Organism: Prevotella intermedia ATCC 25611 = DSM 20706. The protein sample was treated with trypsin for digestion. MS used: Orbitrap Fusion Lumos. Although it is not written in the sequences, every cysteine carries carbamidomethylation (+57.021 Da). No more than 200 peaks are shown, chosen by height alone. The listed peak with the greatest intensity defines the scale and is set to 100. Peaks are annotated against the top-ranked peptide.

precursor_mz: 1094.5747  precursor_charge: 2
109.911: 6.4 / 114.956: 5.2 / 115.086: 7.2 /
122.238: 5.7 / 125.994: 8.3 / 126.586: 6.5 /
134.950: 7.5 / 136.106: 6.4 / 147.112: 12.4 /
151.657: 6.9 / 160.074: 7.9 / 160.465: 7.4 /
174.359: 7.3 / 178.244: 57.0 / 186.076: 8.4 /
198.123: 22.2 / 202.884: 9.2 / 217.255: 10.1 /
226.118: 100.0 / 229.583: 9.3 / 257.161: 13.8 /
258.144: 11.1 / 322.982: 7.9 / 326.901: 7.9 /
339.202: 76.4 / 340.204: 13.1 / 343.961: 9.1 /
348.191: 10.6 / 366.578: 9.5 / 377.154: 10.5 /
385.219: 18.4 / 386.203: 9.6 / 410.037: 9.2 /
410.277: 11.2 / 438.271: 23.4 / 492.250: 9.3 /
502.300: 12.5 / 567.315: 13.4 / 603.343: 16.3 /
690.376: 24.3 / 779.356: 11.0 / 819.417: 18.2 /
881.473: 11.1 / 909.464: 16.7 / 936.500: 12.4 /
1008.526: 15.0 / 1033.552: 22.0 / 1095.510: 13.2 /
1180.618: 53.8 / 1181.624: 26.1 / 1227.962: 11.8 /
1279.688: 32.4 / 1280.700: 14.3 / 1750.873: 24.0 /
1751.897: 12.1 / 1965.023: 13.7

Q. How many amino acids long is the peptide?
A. The peptide is 19 residues long.

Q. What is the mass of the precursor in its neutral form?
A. 2187.135 Da, i.e. (m/z − 1.00728) × 2.

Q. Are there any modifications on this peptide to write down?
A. No, there is none to report.

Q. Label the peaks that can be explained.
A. 147.112 y1, 502.300 y4, 603.343 y5, 690.376 y6, 819.417 y7, 1033.552 y9, 1180.618 y10, 1279.688 y11, 1750.873 y15, 226.118 b2, 339.202 b3, 438.271 b4, 567.315 b5, 909.464 b8, 1008.526 b9, 257.161 y2-18, 258.144 y2-17, 385.219 y3-18, 386.203 y3-17, 779.356 b7-17, 198.123 a2, 410.277 a4, 881.473 a8, 348.191 int. VFT, 340.204 b3+i, 1181.624 y10+i, 1280.700 y11+i

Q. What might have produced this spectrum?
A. PQLVEDNLVFTLESTVQQK [secure]

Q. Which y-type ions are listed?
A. y1, y4, y5, y6, y7, y9, y10, y11 and y15.

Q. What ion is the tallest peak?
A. It is b2 at m/z 226.118: the first 2 residues (PQ), charge 1+.

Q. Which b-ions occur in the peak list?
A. b2, b3, b4, b5, b8 and b9.